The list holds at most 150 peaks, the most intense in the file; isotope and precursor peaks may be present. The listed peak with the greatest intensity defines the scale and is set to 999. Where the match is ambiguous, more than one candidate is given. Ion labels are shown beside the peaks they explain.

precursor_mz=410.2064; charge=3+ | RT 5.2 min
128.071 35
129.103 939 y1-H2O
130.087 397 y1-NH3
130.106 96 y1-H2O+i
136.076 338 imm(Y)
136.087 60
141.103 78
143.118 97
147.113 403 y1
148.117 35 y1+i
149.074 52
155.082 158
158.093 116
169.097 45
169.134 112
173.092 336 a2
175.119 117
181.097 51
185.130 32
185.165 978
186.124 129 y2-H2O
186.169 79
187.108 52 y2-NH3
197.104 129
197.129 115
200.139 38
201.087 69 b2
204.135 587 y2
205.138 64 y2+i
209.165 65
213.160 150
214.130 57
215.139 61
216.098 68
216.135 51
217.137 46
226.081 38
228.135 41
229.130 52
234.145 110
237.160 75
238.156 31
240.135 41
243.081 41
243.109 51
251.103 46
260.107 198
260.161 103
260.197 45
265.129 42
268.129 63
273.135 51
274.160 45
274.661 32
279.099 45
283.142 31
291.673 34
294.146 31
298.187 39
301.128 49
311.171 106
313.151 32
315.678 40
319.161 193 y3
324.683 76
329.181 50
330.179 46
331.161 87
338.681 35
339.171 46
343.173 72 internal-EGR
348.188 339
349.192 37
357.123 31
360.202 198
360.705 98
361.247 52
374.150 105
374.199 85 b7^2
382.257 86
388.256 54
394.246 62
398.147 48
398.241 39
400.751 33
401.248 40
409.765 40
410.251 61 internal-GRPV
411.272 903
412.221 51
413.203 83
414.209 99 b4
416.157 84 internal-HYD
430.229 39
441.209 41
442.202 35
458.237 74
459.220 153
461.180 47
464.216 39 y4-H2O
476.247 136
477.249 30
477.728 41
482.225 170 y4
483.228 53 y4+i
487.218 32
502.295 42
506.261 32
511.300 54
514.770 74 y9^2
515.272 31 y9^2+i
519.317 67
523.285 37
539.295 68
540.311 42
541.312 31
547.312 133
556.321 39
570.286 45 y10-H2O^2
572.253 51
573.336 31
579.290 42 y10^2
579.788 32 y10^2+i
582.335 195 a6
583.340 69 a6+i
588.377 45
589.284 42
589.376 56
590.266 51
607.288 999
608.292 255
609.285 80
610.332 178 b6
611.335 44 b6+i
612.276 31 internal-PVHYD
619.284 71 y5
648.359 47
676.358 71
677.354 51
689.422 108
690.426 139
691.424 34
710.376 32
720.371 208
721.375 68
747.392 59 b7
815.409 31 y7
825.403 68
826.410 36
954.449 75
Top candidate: AEGRPVHYDGK - confident
PTMs: none | Theoretical neutral mass: 1227.5996 Da | Intensity explained: 33% | Backbone bonds with an ion: 8 of 10 | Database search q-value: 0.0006 | Precursor neutral mass: 1227.597 Da

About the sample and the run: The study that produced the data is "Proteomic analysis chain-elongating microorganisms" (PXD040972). The sample: organism: Clostridium kluyveri-dominated enrichment culture; material: cell pellet; medium: mineral medium. Digestion protease: trypsin. MS2 spectra: HCD, acquired on Q Exactive.